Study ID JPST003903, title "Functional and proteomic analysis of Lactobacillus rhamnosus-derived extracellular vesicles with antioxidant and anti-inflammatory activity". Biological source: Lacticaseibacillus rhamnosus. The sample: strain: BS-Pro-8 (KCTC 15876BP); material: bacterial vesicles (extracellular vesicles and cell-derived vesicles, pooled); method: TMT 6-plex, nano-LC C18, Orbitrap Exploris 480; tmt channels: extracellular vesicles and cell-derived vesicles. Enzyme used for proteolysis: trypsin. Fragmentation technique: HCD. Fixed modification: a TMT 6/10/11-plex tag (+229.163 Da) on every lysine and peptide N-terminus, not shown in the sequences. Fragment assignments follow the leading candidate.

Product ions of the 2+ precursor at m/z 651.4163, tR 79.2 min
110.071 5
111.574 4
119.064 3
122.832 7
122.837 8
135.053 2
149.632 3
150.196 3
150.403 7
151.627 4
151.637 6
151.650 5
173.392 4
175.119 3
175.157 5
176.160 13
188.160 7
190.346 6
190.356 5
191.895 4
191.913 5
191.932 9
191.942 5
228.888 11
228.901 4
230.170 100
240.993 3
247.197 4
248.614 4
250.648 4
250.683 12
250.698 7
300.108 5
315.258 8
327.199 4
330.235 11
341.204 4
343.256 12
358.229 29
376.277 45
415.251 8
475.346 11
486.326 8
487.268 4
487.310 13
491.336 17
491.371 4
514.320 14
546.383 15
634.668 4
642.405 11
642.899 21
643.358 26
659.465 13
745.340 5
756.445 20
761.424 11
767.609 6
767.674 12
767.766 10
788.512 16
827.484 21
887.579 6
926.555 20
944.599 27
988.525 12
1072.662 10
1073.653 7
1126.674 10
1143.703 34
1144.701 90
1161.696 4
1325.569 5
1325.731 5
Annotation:
376.277,y(1)
475.346,y(2)
546.383,y(3)
659.465,y(4)
330.235,y(4)²⁺
788.512,y(5)
887.579,y(6)
944.599,y(7)
358.229,b(1)
415.251,b(2)
514.320,b(3)
643.358,b(4)
756.445,b(5)
827.484,b(6)
926.555,b(7)
486.326,a(3)
642.405,prec-H2O²⁺
642.899,prec-NH3²⁺
230.170,tag ion
Proposed sequence: QGVELAVK (confidence 0.99)
Elemental formula: C53[13C]8H106N12[15N]2O16; Calculated monoisotopic mass: 1300.8120 Da; Mass error: +4.6 ppm; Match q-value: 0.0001; Precursor neutral mass: 1300.818 Da; Order taken from the database: none